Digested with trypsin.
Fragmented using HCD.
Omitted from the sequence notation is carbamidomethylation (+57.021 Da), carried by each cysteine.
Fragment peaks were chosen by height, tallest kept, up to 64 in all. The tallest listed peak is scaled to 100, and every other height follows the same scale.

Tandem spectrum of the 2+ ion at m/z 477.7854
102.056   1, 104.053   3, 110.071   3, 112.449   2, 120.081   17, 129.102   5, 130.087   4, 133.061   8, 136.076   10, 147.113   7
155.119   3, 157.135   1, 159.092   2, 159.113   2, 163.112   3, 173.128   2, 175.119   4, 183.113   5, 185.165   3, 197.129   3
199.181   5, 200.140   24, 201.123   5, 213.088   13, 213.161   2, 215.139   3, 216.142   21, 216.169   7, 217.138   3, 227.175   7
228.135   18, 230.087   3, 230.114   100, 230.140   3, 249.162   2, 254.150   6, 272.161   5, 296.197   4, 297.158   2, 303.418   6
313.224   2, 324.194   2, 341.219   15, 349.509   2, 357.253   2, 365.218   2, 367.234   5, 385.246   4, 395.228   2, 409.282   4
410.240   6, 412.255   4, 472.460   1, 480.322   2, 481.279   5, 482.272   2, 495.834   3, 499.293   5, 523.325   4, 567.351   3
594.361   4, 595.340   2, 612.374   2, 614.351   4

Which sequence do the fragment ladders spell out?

Precursor neutral mass is 953.556 Da (m/z 477.7854, charge state 2+).

y fragments, read from the C-terminus, starting with one water and one proton (19.018):
y1 133.061: +114.043 = N
y2 230.114: +97.053 = P
y 614.351: +384.237 = a stretch of undetermined residues
Step from the last y ion to MH+: 340.21 = a stretch of undetermined residues

The b series goes from the N-terminus, and its starting value is a proton (1.007):
b2 228.135: +227.128 = tentatively A + R, or L/I + N, or Q + V, order unknown
b3 341.219: +113.084 = L/I
b4 412.255: +71.036 = A
b5 499.293: +87.038 = S
b6 612.374: +113.081 = L/I
From the final b ion to the whole peptide (MH+ minus water): 324.18 = a stretch of undetermined residues

b 612.374 plus y 230.114 differs from the neutral mass plus two protons by 113.08 = L/I

Result: (227.128 Da)LASLLPN, incomplete where a mass is shown. Any L could be I.

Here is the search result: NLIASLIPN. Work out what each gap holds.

NL weighs 227.127, for the gap of 227.128.
The peptide's calculated mass is 953.555 Da.

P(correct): 0.99
Annotated peaks:
y(1)	133.061
y(2)	230.114
y(6)	614.351
b(2)	228.135
b(3)	341.219
b(4)	412.255
b(5)	499.293
b(6)	612.374
y(2)-NH3	213.088
b(3)-NH3	324.194
b(4)-NH3	395.228
b(5)-H2O	481.279
b(6)-H2O	594.361
b(6)-NH3	595.340
a(2)	200.140
a(3)	313.224
int. SL-CO	173.128
int. SL-H2O	183.113
int. LI-CO	199.181
int. SL	201.123
int. LI	227.175
int. IAS-H2O	254.150
int. IAS	272.161
int. LIAS	385.246